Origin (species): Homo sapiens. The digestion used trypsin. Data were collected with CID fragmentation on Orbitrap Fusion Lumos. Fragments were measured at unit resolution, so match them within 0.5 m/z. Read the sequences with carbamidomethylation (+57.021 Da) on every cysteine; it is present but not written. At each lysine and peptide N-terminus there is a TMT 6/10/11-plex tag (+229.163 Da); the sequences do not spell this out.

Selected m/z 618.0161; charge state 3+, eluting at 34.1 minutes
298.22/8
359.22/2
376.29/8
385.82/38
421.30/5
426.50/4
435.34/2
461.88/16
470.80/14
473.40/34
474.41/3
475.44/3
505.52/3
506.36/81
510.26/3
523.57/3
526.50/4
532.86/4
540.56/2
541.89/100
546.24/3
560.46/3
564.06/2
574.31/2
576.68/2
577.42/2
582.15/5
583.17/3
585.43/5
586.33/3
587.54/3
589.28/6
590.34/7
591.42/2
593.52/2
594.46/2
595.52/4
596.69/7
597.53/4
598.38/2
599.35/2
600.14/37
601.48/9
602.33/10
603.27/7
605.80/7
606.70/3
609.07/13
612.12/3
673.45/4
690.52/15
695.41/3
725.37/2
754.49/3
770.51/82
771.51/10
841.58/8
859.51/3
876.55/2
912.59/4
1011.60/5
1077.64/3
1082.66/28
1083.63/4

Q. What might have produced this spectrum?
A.
#1 GPAAAQGSAAAPAEPK	very high

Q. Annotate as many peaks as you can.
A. 376.29 -> y1; 473.40 -> y2; 602.33 -> y3; 673.45 -> y4; 770.51 -> y5; 385.82 -> y5++; 841.58 -> y6; 912.59 -> y7; 526.50 -> b4; 725.37 -> b6; 435.34 -> b8++; 470.80 -> b9++; 1011.60 -> b10; 506.36 -> b10++; 1082.66 -> b11; 541.89 -> b11++; 590.34 -> b12++; 585.43 -> y3-NH3; 461.88 -> b9-H2O++; 690.52 -> b14++ or y13-H2O++; 474.41 -> y2 isotope; 771.51 -> y5 isotope; 1083.63 -> b11 isotope